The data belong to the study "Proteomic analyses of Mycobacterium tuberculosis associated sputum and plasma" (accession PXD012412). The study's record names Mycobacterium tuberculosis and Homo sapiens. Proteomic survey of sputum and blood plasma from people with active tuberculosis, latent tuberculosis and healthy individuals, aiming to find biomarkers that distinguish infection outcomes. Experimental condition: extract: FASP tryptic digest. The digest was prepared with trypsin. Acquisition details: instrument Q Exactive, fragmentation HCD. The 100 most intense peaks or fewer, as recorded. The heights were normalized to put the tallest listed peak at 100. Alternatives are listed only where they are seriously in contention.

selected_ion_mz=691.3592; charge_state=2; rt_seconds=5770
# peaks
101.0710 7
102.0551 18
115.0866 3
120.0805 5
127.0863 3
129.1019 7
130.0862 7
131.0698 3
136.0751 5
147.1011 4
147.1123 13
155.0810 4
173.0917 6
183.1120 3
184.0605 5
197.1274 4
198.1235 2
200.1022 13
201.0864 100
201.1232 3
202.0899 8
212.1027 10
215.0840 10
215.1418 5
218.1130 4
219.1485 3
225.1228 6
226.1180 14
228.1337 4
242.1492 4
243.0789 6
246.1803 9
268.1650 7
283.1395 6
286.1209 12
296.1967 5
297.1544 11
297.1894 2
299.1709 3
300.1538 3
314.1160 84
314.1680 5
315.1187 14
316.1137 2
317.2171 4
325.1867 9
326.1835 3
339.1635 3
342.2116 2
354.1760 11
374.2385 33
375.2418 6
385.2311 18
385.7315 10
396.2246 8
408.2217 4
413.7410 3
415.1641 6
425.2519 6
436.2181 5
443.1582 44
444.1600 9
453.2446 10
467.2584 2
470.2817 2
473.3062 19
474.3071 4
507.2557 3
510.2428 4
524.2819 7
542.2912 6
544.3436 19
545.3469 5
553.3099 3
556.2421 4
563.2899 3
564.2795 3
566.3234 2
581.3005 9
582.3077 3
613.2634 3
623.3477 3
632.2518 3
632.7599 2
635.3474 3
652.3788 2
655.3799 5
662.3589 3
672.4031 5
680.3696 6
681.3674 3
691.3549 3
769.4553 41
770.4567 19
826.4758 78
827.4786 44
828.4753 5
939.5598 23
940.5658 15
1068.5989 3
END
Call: C[Pyro-carbamidomethyl]VAELGPQAVGAVK [likely]
What each peak is: 101.07: immonium Q; 102.06: immonium E; 127.09: internal-GP-CO; 129.10: y1-H2O; 130.09: y1-NH3; 147.11: y1; 155.08: internal-GP; 173.09: internal-AE-CO; 198.12: internal-PQ-CO; 200.10: internal-QA; 201.09: internal-AE; 202.09: internal-AE M+1; 215.08: a2; 226.12: internal-PQ; 228.13: internal-AVG; 243.08: b2; 246.18: y2; 268.17: internal-LGP; 283.14: internal-GPQ; 286.12: a3; 297.15: internal-PQA; 299.17: internal-QAV; 300.15: internal-VAE; 314.12: b3; 314.17: internal-AEL; 315.12: b3 M+1; 317.22: y3; 354.18: internal-GPQA; 374.24: y4; 375.24: y4 M+1; 385.23: y8 2+; 385.73: y8 2+ M+1; 396.22: internal-LGPQ; 413.74: y9 2+; 415.16: a4; 443.16: b4; 444.16: b4 M+1; 453.24: internal-PQAVG; 470.28: y10 2+; 473.31: y5; 474.31: y5 M+1; 524.28: internal-PQAVGA; 544.34: y6; 545.35: y6 M+1; 556.24: b5; 613.26: b6; 655.38: y7-NH3; 672.40: y7; 691.35: prec 2+; 769.46: y8; 770.46: y8 M+1; 826.48: y9; 827.48: y9 M+1; 828.48: y9 M+2; 939.56: y10; 940.57: y10 M+1; 1068.60: y11